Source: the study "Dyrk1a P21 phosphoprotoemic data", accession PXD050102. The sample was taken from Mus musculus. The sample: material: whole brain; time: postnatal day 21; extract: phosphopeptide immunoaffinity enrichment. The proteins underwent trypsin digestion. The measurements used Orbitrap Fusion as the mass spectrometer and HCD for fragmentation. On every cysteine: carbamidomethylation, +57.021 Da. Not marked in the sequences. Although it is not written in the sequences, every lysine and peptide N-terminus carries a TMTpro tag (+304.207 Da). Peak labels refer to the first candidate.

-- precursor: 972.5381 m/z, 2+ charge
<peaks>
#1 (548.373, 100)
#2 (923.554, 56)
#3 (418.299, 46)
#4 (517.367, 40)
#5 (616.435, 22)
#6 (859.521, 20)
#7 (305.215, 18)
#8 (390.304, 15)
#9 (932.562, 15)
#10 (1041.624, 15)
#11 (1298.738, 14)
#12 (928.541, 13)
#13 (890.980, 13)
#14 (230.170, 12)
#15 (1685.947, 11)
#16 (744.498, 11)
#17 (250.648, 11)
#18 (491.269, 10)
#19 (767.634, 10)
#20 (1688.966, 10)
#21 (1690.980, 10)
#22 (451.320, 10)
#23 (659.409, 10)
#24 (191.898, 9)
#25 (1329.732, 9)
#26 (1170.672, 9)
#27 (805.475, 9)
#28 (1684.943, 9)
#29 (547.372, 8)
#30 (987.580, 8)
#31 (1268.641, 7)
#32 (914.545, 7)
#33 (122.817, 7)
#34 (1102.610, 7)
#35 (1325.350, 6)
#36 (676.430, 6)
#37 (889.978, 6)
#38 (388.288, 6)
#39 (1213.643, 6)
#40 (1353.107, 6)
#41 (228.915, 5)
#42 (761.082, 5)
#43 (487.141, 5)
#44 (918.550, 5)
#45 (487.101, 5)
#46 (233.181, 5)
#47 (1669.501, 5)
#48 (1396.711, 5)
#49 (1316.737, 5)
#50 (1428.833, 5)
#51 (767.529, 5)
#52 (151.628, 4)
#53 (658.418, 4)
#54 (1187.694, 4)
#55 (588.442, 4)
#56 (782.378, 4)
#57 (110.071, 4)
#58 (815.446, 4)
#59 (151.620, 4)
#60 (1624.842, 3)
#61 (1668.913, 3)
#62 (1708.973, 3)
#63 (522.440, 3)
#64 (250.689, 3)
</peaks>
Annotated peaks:
* 451.320 = y1 +K
* 548.373 = y2 +P
* 676.430 = y3 +Q
* 805.475 = y4 +E
* 918.550 = y5 +I
* 418.299 = b1 +L
* 517.367 = b2 +V
* 616.435 = b3 +V
* 744.498 = b4 +Q
* 859.521 = b5 +D
* 1268.641 = b8 +S[Phospho]IE
* 1396.711 = b9 +Q
* 658.418 = y3-H2O
* 659.409 = y3-NH3
* 987.580 = y6-H3PO4
* 1102.610 = y7-H3PO4
* 1329.732 = y9-H3PO4
* 928.541 = b6-H3PO4
* 1041.624 = b7-H3PO4
* 1170.672 = b8-H3PO4
* 1298.738 = b9-H3PO4
* 390.304 = a1
* 588.442 = a3
* 923.554 = prec-H3PO4++
* 305.215 = cleaved tag
Best candidate: LVVQDS[Phospho]IEQPK
Est. probability: 0.99
Elemental formula: C71[13C]14H145N16[15N]4O28P | Calculated mass: 1943.0626 Da | Error: -0.5 ppm | Share of listed intensity explained: 64% | Bond coverage: 10 of 10